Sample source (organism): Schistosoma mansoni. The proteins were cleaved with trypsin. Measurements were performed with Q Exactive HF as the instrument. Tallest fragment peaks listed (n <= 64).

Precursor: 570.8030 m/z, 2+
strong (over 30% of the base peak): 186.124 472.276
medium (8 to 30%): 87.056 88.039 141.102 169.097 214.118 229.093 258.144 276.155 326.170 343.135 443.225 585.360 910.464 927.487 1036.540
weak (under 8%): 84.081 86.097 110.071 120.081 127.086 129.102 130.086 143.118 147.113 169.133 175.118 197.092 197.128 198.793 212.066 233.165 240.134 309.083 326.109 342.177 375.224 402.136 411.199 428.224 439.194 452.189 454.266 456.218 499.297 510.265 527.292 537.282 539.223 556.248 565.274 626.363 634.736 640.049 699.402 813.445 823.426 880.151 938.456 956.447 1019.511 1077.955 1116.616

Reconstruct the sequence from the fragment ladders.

Precursor: m/z 570.8030; charge: 2+; neutral mass: 1139.591 Da.

y series from the C-terminal end, starting value H2O + H+ (19.018):
y1 147.113: +128.095 = K
y2 276.155: +129.042 = E
y3 375.224: +99.069 = V
y4 472.276: +97.052 = P
y5 585.360: +113.084 = L/I
y6 699.402: +114.042 = N
y7 813.445: +114.043 = N
y8 927.487: +114.042 = N
The last y ion falls 213.11 short of MH+, which corresponds to a gap, perhaps G + R, or N + V

b series (read from the N-terminus; start 1.007, a proton):
b2 214.118: +213.111 = a gap, perhaps G + R, or N + V
b? 556.248: +342.130 = a gap, left open

Reading, N- to C-terminus: [213.111 Da]NNNLPVEK (unresolved stretches are given as masses). Any L could be I.

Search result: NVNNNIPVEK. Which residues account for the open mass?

- NV: calculated 213.111, observed 213.111
Its calculated mass is 1139.593 Da, and the precursor gives 1139.591.

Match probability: 0.99
What each peak is:
ion	m/z
y1	147.113
y2	276.155
y3	375.224
y4	472.276
y5	585.360
y6	699.402
y7	813.445
y8	927.487
b2	214.118
b5	556.248
y1-18	129.102
y1-17	130.086
y2-18	258.144
y4-18	454.266
y8-17	910.464
b2-17	197.092
b5-17	539.223
a1	87.056
a2	186.124
int(PV-28)	169.133
int(PV)	197.128
int(NN)	229.093
int(PVE)	326.170
int(NNI)	342.177
int(NNN)	343.135
int(NNNI)	456.218
imm. K-17	84.081
imm. L/I	86.097